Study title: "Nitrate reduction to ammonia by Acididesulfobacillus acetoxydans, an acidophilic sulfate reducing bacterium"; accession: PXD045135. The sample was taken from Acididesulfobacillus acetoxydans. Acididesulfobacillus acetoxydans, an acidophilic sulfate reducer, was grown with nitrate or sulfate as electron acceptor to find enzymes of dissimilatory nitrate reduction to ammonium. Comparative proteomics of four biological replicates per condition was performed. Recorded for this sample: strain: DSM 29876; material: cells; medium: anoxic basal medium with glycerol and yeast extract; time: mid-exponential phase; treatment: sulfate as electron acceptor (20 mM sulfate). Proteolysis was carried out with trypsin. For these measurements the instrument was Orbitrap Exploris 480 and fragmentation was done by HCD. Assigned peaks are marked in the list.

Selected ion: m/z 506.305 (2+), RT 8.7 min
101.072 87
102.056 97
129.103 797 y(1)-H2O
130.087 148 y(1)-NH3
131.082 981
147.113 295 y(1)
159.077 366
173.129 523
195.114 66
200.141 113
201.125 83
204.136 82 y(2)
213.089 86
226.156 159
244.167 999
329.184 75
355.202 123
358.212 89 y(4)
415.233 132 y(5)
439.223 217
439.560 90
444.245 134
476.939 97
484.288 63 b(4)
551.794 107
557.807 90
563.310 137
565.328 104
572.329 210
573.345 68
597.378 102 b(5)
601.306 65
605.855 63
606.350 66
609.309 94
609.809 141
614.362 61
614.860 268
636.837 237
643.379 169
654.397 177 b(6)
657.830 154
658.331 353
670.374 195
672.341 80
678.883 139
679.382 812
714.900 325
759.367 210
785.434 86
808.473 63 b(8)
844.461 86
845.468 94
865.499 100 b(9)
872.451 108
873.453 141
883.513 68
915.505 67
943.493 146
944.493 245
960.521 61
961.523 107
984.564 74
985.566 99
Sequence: IRDVIGPGGK [90%]
Modified residues: none
Molecular formula: C44H78N14O13
Theoretical neutral mass: 1010.5873 Da
Cleavages seen: 5 of 9
Species: Acididesulfobacillus acetoxydans
Precursor neutral mass: 1010.595 Da
Stretches of unproven order: I1-V4, P7-G8
Probable co-eluting peptide: SAEVRESIAKAEPK [z=3] - b(2) 159.08, y(2) 244.17, y(4) 444.25, y(6) 643.38, b(7) 759.37, b(8) 872.45, b(9) 943.49